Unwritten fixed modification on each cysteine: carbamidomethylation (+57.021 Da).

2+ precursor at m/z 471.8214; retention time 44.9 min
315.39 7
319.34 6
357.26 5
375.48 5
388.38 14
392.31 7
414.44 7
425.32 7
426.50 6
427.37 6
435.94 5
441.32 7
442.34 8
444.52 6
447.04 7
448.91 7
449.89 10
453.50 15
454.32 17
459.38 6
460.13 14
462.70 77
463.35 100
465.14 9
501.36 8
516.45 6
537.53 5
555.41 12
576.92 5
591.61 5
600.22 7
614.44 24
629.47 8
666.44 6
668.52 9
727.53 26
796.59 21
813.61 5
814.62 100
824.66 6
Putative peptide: KSILILQK (0.99)
Formula: C44H83N11O11; Error: +0.9 ppm; Matched intensity: 50%; Bond coverage: 7 of 7; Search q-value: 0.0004; From protein: Uncharacterized protein (NWMN_1606, A0A0H3KH13); Observed mass: 941.628 Da
Fragment matches: 388.38 [y3], 425.32 [b4-NH3], 442.34 [b4], 462.70 [prec-H2O(2+)], 501.36 [y4], 555.41 [b5], 614.44 [y5], 668.52 [b6], 727.53 [y6], 796.59 [b7], 814.62 [y7]

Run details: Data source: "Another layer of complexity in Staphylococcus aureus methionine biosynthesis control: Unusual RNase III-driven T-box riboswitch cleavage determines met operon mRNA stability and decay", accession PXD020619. Sample species: Staphylococcus aureus subsp. aureus str. Newman. The protein sample was treated with trypsin for digestion. The fragments were produced by CID. MS2 resolution: low (0.5 m/z tolerance).